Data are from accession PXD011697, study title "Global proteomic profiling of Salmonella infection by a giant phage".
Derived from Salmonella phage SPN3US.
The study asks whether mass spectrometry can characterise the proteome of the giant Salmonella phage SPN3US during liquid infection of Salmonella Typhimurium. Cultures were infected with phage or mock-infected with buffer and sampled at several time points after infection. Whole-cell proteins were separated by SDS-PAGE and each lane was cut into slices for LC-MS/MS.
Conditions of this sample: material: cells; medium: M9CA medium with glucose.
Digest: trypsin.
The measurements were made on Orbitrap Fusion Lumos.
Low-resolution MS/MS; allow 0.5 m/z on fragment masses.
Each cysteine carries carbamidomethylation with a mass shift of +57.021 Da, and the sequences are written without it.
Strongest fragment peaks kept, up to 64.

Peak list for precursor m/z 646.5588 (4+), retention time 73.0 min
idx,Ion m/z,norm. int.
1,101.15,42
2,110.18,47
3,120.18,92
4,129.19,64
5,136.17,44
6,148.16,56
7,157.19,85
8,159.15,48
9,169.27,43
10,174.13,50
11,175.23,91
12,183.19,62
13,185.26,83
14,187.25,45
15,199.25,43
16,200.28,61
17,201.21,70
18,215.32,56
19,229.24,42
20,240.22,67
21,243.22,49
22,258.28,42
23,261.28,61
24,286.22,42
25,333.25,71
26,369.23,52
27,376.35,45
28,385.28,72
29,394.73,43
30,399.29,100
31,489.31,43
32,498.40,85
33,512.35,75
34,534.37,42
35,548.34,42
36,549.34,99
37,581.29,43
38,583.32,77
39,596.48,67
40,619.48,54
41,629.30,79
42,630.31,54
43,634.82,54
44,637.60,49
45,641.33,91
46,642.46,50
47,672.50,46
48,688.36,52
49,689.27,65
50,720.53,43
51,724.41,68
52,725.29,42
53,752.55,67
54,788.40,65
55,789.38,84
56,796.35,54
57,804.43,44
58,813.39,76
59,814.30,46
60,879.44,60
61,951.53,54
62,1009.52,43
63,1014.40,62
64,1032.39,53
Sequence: LAQQELCDWHGLGTSVM[Oxidation]EISHR (prob. 0.90)
Modifications: oxidation on M17 | Elemental formula: C109H171N33O36S2 | Calculated monoisotopic mass: 2582.2006 Da | Error: +2.1 ppm | Bond coverage: 8 of 21 | Observed mass: 2582.206 Da | Residues whose order the peaks leave open: L1-A2, Q3-D8, H10-V16, S20-H21
Annotated peaks: y(1) at 175.23; y(3) at 399.29; y(4) at 512.35; y(5) at 641.33; y(6) at 788.40; y(13)^2 at 720.53; y(14)^2 at 813.39; b(2) at 185.26; a(2) or y(1)-H2O at 157.19; immonium H at 110.18; immonium W at 159.15; y(5) isotope at 642.46